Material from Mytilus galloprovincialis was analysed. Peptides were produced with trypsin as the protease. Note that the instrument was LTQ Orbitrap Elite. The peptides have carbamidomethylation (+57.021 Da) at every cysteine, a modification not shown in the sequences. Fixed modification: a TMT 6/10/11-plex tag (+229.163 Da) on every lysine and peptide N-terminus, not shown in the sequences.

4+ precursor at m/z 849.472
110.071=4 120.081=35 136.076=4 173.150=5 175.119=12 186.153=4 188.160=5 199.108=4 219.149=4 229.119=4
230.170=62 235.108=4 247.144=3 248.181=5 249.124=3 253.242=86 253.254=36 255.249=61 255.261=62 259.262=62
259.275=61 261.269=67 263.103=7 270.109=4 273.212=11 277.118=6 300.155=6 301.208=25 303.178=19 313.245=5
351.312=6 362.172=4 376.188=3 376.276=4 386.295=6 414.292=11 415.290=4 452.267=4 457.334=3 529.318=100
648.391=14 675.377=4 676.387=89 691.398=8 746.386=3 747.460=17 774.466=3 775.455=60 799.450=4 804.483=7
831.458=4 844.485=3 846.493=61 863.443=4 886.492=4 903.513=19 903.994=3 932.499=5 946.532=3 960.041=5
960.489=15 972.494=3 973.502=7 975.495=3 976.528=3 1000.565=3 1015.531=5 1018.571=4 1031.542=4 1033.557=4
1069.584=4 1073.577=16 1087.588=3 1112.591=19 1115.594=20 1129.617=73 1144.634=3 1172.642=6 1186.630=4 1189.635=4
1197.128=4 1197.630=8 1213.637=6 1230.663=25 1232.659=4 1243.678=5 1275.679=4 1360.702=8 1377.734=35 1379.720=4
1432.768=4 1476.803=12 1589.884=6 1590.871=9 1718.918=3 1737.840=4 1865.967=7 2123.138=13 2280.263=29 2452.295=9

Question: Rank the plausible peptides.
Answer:
#1 ALDFVAPGN(+0.98)GKFELVFTPEGGKEQR - 0.99

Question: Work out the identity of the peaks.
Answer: 120.081 = immonium F, 175.119 = y1, 199.108 = int TP, 219.149 = int FV-28, 229.119 = int LD, 230.170 = tag ion, 235.108 = int DF-28, 247.144 = int FV, 249.124 = int FT, 263.103 = int DF, 270.109 = int PGN(+0.98), 273.212 = a1, 277.118 = int FE, 301.208 = b1, 303.178 = y2, 362.172 = int DFV, 376.188 = int LDF, 386.295 = a2, 414.292 = b2, 415.290 = int GK, 452.267 = y6(2+), 529.318 = b3, 648.391 = a4, 676.387 = b4, 691.398 = int GKFE, 747.460 = a5, 775.455 = b5, 831.458 = int PGN(+0.98)GKF, 846.493 = b6, 886.492 = y6-17, 903.513 = y6, 960.041 = b14(2+), 1000.565 = b8, 1015.531 = y7-17, 1112.591 = y8-17, 1115.594 = b9, 1129.617 = y8, 1189.635 = y17-17(2+), 1213.637 = y9-17, 1230.663 = y9, 1360.702 = y10-17, 1377.734 = y10, 1476.803 = y11, 1589.884 = y12, 1718.918 = y13, 2280.263 = y16

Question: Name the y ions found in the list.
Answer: y1, y2, y6, y8, y9, y10, y11, y12, y13 and y16.

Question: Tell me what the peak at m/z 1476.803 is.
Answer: mz=1476.803; ion=y11; description=the last 11 residues (VFTPEGGKEQR), charge 1+

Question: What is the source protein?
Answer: Isocitrate dehydrogenase [NADP] (I1VYX6), residues 179 to 203; it is shared, with other genes numbering 3.